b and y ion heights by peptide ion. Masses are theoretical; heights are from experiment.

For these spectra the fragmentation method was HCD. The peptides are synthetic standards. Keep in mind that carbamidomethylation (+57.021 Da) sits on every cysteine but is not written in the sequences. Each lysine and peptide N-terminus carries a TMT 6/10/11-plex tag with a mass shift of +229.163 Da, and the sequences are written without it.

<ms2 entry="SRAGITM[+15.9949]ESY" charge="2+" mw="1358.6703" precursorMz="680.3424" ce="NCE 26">
<Mz>182.081 269.113 357.727 398.156 408.250 473.303 481.768 545.191 546.289 589.805 646.239 714.446 815.494 887.382 962.529 1091.572 1178.604</Mz>
<abundance>14 21 4 5 5 8 13 5 79 100 5 14 11 5 5 8 4</abundance>
<ann>"y1" "y2" "b5++" "y3" "b6++" "b2" "b7++" "y4" "b8++" "b9++" "y5" "b5" "b6" "y8" "b7" "b8" "b9"</ann>
</ms2>

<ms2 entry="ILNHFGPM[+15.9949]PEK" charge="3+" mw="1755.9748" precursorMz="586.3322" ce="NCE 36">
<Mz>301.689 343.254 354.224 375.207 376.276 423.733 427.758 452.244 456.269 456.338 504.795 505.318 525.778 570.381 578.313 602.371 707.440 749.406 846.459 854.509 903.481 911.530</Mz>
<abundance>10 12 34 2 27 7 5 2 19 20 5 9 2 64 6 100 37 4 3 9 6 9</abundance>
<ann>"y3++" "b1" "b4++" "y4++" "y1" "y5++" "b5++" "y6++" "b6++" "b2" "b7++" "y2" "y7++" "b3" "b8++" "y3" "b4" "y4" "y5" "b5" "y6" "b6"</ann>
</ms2>

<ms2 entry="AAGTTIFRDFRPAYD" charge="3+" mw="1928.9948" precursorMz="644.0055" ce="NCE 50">
<Mz>134.045 297.108 301.207 368.145 372.244 429.266 465.198 524.311 530.314 581.825 621.299 631.361 655.359 744.445 768.367 883.394</Mz>
<abundance>6 48 86 4 72 100 28 6 92 20 7 70 10 14 53 5</abundance>
<ann>"y1" "y2" "b1" "y3" "b2" "b3" "y4" "b8++" "b4" "b9++" "y5" "b5" "b10++" "b6" "y6" "y7"</ann>
</ms2>

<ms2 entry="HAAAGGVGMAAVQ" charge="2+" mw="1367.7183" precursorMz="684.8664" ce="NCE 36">
<Mz>147.076 246.145 347.695 367.229 397.230 425.740 438.266 491.261 509.303 526.779 580.340 637.362 694.383 793.452 850.473 981.514 1052.551 1123.588</Mz>
<abundance>24 11 20 5 14 100 5 13 6 9 6 4 16 8 25 7 7 5</abundance>
<ann>"y1" "y2" "b6++" "b1" "b7++" "b8++" "b2" "b9++" "b3" "b10++" "b4" "b5" "b6" "b7" "b8" "b9" "b10" "b11"</ann>
</ms2>

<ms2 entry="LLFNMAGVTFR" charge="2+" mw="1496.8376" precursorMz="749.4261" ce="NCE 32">
<Mz>175.119 322.187 343.254 423.235 456.338 522.303 579.325 603.407 650.362 717.450 781.403 848.490 895.445 919.527 976.549 1042.514 1075.617 1155.598 1176.665 1323.733</Mz>
<abundance>42 7 100 7 68 2 10 22 15 27 12 20 27 20 32 53 25 69 13 8</abundance>
<ann>"y1" "y2" "b1" "y3" "b2" "y4" "y5" "b3" "y6" "b4" "y7" "b5" "y8" "b6" "b7" "y9" "b8" "y10" "b9" "b10"</ann>
</ms2>

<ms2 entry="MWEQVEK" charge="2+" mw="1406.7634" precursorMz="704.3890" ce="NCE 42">
<Mz>361.211 376.276 505.318 547.290 604.387 676.333 732.445 804.391 861.488 903.460 1032.502 1047.567</Mz>
<abundance>100 57 30 23 17 34 10 31 9 8 4 6</abundance>
<ann>"b1" "y1" "y2" "b2" "y3" "b3" "y4" "b4" "y5" "b5" "b6" "y6"</ann>
</ms2>

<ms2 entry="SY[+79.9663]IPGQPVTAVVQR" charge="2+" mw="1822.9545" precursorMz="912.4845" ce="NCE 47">
<Mz>175.119 303.178 317.202 402.246 501.314 560.232 572.352 673.316 770.369 772.468 827.390 869.520 955.449 997.579 1054.600 1151.653</Mz>
<abundance>48 13 100 10 5 52 10 46 2 2 12 13 19 1 3 16</abundance>
<ann>"y1" "y2" "b1" "y3" "y4" "b2" "y5" "b3" "b4" "y7" "b5" "y8" "b6" "y9" "y10" "y11"</ann>
</ms2>

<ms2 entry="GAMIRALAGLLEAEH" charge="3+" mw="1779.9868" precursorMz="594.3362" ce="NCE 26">
<Mz>156.077 285.119 356.156 379.731 471.791 485.199 507.310 535.821 590.328 592.363 648.905 713.426 748.945 813.466 839.426</Mz>
<abundance>100 13 14 4 1 4 2 3 5 17 14 39 33 97 2</abundance>
<ann>"y1" "y2" "y3" "b5++" "b7++" "y4" "b8++" "b9++" "y11++" "b10++" "b11++" "b12++" "b13++" "b14++" "y8"</ann>
</ms2>

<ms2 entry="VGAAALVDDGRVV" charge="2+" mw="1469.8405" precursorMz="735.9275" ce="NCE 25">
<Mz>217.155 329.239 386.260 430.277 457.297 528.334 545.304 599.371 627.854 660.331 677.388 712.456 759.400 811.524 872.484 926.551 943.521 1014.558 1041.578 1085.595 1142.616</Mz>
<abundance>3 26 5 100 9 8 49 8 31 5 23 9 4 7 2 26 3 3 34 1 10</abundance>
<ann>"y2" "b1" "b2" "y4" "b3" "b4" "y5" "b5" "b11++" "y6" "b12++" "b6" "y7" "b7" "y8" "b8" "y9" "y10" "b9" "y11" "y12"</ann>
</ms2>

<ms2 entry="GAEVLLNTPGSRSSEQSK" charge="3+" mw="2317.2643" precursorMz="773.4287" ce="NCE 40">
<Mz>287.192 358.229 376.276 463.308 487.271 569.307 586.340 591.366 646.344 696.868 699.424 712.907 720.409 753.889 807.441 810.431 812.508 864.460 866.973 894.473 926.551 928.489 972.005 981.029 1016.547 1027.599 1194.628 1291.680 1392.728 1506.771</Mz>
<abundance>24 21 49 26 100 5 99 19 25 6 96 3 10 7 13 10 40 7 12 27 33 7 5 20 5 17 5 20 8 10</abundance>
<ann>"b1" "b2" "y1" "y2" "b3" "y8++" "b4" "y3" "y10++" "y11++" "b5" "b12++" "y4" "y12++" "y5" "y13++" "b6" "b15++" "y14++" "y6" "b7" "b16++" "b17++" "y16++" "y17++" "b8" "y9" "y10" "y11" "y12"</ann>
</ms2>

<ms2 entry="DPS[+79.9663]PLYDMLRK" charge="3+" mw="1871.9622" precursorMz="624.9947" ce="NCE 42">
<Mz>266.692 323.234 345.197 376.276 388.754 442.250 446.268 527.799 584.341 632.868 776.501 891.528 1054.592 1264.729</Mz>
<abundance>2 3 100 26 61 5 5 7 3 43 5 3 2 2</abundance>
<ann>"y2++" "y3++" "b1" "y1" "y4++" "b2" "y5++" "y6++" "y7++" "y8++" "y4" "y5" "y6" "y8"</ann>
</ms2>